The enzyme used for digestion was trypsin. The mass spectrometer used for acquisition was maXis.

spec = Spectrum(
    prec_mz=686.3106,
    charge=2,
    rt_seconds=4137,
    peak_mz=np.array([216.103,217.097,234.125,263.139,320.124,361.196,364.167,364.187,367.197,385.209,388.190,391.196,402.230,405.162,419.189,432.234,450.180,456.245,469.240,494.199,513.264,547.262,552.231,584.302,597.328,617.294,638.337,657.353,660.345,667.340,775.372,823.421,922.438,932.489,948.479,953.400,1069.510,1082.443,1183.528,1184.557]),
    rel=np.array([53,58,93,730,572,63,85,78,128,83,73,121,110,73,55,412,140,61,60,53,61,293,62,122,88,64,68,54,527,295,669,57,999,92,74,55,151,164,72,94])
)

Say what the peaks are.
y2 +WR at 361.196, y3 +A at 432.234, y4 +D at 547.262, y5 +L at 660.345, y6 +D at 775.372, y6²⁺ at 388.190, y7 +F at 922.438, y8 +F at 1069.510, b4 at 450.180

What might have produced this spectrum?
GMNFFDLDAWR
Probability: 0.99

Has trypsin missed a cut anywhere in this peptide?
Zero.

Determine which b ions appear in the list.
b4.